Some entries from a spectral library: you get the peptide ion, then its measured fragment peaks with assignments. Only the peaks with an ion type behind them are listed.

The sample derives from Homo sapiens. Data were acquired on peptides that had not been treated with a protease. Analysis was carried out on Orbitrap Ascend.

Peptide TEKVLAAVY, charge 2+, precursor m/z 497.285
- 136.08,548 = immonium Y
- 182.08,668 = y1
- 203.10,221 = a2
- 231.10,101 = b2
- 281.15,106 = y2
- 355.24,61 = int. VLAA
- 359.19,53 = b3
- 458.26,59 = b4
- 571.35,49 = b5
- 642.38,180 = b6
- 685.42,42 = a7
- 713.42,999 = b7
- 812.49,350 = b8
Estimated confidence: firm

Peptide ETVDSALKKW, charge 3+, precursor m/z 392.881
- 159.09,204 = immonium W
- 173.13,135 = int. TV-CO
- 175.07,77 = int. DS-CO
- 183.11,29 = int. TV-H2O
- 185.06,41 = int. DS-H2O
- 187.11,70 = int. VD-CO
- 201.12,33 = int. TV
- 203.07,43 = int. DS
- 205.10,60 = y1
- 215.10,73 = int. VD
- 242.19,79 = int. LK
- 256.09,135 = int. DSA-H2O
- 257.20,74 = int. KK
- 274.10,36 = int. DSA
- 333.19,167 = y2
- 370.28,27 = int. LKK
- 387.19,46 = int. DSAL
- 461.29,131 = y3
- 574.37,197 = y4
- 645.41,276 = y5
- 732.44,569 = y6
- 829.46,193 = y7-H2O
- 847.47,999 = y7
- 928.53,81 = y8-H2O
- 946.54,370 = y8
- 1047.59,31 = y9
Estimated confidence: firm

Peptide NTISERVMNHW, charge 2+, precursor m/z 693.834
- 110.07,78 = immonium H
- 159.09,57 = immonium W
- 205.10,71 = y1
- 216.10,26 = b2
- 342.16,60 = y2
- 583.27,31 = b10-NH3(2+)
- 586.29,26 = y9(2+)
- 591.79,79 = b10(2+)
- 684.83,28 = prec-H2O(2+)
- 842.41,26 = y6
- 931.47,70 = b8
- 1045.51,263 = b9
- 1058.49,92 = y8
- 1171.57,65 = y9
- 1182.57,48 = b10
- 1386.66,999 = prec
Estimated confidence: firm

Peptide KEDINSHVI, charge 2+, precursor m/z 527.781
- 110.07,108 = immonium H
- 231.17,61 = y2
- 240.13,30 = b2-H2O
- 368.23,29 = y3
- 403.69,43 = b7-H2O(2+)
- 404.19,69 = b7-NH3(2+)
- 669.32,31 = b6-H2O
- 670.31,28 = b6-NH3
- 687.33,75 = b6
- 796.40,387 = a7
- 797.42,62 = y7
- 824.39,869 = b7
- 895.46,135 = a8
- 923.46,288 = b8
- 926.46,99 = y8
- 1054.55,999 = prec
Estimated confidence: firm

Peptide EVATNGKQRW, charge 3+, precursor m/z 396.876
- 145.10,53 = int. AT-CO
- 155.08,20 = int. AT-H2O
- 159.09,71 = immonium W
- 173.09,30 = int. AT
- 186.12,19 = int. GK
- 201.12,160 = a2
- 211.11,22 = b2-H2O
- 216.10,34 = int. TN
- 309.18,19 = y4(2+)
- 361.20,48 = y2
- 436.23,53 = y7-H2O(2+)
- 472.25,19 = y8-NH3(2+)
- 489.26,289 = y3
- 530.29,17 = y9(2+)
- 617.35,94 = y4
- 674.37,449 = y5
- 771.39,237 = y6-NH3
- 788.42,698 = y6
- 872.44,166 = y7-NH3
- 889.47,583 = y7
- 942.49,363 = y8-H2O
- 960.50,999 = y8
Estimated confidence: firm